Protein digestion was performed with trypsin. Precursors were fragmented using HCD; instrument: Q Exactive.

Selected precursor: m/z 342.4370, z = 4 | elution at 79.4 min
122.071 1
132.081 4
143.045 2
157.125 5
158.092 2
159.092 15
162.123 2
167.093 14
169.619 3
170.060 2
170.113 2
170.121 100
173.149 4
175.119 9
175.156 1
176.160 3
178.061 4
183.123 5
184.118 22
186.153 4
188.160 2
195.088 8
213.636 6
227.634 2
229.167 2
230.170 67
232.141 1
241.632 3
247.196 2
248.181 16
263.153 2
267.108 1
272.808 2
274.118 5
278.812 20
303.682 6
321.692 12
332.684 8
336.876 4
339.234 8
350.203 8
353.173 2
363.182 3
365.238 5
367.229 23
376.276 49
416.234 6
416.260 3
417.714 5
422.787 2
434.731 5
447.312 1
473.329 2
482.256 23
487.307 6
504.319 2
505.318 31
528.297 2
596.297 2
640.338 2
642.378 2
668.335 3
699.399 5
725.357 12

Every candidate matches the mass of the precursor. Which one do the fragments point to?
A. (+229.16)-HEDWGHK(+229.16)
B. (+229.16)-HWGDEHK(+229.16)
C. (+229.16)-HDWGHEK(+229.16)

Answer: C ((+229.16)-HDWGHEK(+229.16)). Matches (b and y ions) = 3 for A, 7 for B and 13 for C.

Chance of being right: 0.99
Peak assignments: 159.092 = imm W, 184.118 = b1++, 230.170 = cleaved tag, 241.632 = b2++, 321.692 = y3++, 339.234 = a1, 350.203 = y4++, 363.182 = b4++, 367.229 = b1, 376.276 = y1, 434.731 = y5-NH3++, 482.256 = b2, 487.307 = y2-H2O, 505.318 = y2, 640.338 = a3, 642.378 = y3, 668.335 = b3, 699.399 = y4, 725.357 = b4